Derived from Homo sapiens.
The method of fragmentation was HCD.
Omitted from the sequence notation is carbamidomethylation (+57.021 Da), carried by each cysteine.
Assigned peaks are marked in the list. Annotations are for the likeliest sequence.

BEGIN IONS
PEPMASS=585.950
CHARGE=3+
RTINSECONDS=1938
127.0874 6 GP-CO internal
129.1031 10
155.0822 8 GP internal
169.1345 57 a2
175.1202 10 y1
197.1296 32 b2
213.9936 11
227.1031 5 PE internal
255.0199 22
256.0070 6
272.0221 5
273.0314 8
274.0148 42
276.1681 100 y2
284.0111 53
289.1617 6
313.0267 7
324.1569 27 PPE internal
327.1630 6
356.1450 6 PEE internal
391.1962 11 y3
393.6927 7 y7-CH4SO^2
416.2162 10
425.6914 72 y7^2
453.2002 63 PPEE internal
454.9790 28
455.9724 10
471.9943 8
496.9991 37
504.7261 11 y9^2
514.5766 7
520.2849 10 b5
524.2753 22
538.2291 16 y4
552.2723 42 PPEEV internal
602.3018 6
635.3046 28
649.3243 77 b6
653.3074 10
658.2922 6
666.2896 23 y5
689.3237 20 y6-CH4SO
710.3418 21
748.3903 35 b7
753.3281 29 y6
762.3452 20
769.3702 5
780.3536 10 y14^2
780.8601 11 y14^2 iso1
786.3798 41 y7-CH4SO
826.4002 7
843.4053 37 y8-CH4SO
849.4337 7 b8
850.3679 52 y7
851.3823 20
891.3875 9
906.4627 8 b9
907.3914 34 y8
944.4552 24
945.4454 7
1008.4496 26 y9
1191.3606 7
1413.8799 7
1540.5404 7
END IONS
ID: PVPPEEVTGPSQM[Oxidation]DTR (very high, 99%)
Modifications: oxidation on M13 | Chemical formula: C73H118N20O28S | Share of listed intensity explained: 65% | Precursor neutral mass: 1754.828 Da | Residues the ladder does not order: P1-V2, P3-E5